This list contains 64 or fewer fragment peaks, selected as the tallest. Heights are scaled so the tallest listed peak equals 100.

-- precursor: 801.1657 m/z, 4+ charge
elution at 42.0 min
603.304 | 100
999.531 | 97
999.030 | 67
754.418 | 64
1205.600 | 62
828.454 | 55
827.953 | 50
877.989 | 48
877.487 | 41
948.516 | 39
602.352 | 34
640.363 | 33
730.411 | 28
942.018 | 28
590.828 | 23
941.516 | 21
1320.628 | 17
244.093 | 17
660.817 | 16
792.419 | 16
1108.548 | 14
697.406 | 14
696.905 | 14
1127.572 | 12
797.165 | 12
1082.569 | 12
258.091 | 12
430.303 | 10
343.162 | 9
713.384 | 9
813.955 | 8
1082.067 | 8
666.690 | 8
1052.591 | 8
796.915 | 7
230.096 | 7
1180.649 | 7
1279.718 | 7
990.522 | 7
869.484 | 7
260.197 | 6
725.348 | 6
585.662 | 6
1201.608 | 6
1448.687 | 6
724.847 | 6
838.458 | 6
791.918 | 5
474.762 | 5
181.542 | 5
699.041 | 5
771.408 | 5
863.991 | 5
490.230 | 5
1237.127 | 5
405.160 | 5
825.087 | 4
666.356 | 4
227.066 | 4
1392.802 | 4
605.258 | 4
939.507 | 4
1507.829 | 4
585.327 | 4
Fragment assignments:
y2 260.20
y4 430.30
y6 602.35
y7 730.41
y9 948.52
y9²⁺ 474.76
y10 1108.55
y11 1205.60
y11²⁺ 603.30
y12 1320.63
y12²⁺ 660.82
y13 1448.69
y13²⁺ 724.85
b6 838.46
b7 939.51
b8 1052.59
b9 1180.65
b9²⁺ 590.83
b10 1279.72
b10²⁺ 640.36
b11 1392.80
b11²⁺ 696.91
b12 1507.83
b12²⁺ 754.42
b13²⁺ 827.95
b14²⁺ 877.49
b14³⁺ 585.33
b15²⁺ 941.52
b16²⁺ 999.03
b16³⁺ 666.36
b18²⁺ 1127.57
y7-NH3 713.38
b16-NH3²⁺ 990.52
p-NH3⁴⁺ 796.92
int. PC(cam)-CO 230.10
int. QD 244.09
int. PC(cam) 258.09
int. VQD 343.16
int. PC(cam)F 405.16
int. DFVQ 490.23
b14³⁺+i 585.66
b16³⁺+i 666.69
b11²⁺+i 697.41
y13²⁺+i 725.35
p-NH3⁴⁺+i 797.17
b13²⁺+i 828.45
b14²⁺+i 877.99
b15²⁺+i 942.02
b16²⁺+i 999.53
Candidate sequences:
* KLW(diox)HQLTLQVLDFVQDPC(cam)FAQGDGLIK	likely
Observed mass: 3200.634 Da

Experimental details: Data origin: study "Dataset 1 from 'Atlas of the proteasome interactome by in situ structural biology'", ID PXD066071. Species sampled: Homo sapiens. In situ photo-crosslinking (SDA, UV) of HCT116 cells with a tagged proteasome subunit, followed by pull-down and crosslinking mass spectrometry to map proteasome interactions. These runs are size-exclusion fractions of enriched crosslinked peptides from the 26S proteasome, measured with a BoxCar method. The sample: treatment: in situ SDA crosslinking with UV; fraction: SEC fraction 5. Protein cleavage by trypsin. Instrument of acquisition: Orbitrap Eclipse.